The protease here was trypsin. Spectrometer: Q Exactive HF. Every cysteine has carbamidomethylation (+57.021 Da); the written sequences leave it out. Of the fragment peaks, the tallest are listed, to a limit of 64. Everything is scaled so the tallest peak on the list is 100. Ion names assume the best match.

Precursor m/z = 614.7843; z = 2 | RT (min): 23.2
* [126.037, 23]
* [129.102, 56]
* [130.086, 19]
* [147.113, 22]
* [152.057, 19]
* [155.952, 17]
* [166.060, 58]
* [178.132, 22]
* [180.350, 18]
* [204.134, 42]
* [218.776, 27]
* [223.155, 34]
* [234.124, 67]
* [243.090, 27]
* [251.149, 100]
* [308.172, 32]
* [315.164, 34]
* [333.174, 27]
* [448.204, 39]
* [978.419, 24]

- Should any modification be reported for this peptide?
  No, there is none to report.

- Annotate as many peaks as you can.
  147.113 (y(1)) | 204.134 (y(2)) | 333.174 (y(3)) | 448.204 (y(4)) | 978.419 (y(9)) | 251.149 (b(2)) | 308.172 (b(3)) | 129.102 (y(1)-H2O) | 130.086 (y(1)-NH3) | 315.164 (y(3)-H2O) | 223.155 (a(2))

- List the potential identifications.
    LHGVCDVDEGK (confident, 99%)

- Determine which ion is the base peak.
  Identity of m/z 251.149: b(2) - the first 2 residues (LH), charge 1+.

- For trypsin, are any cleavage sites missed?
  No.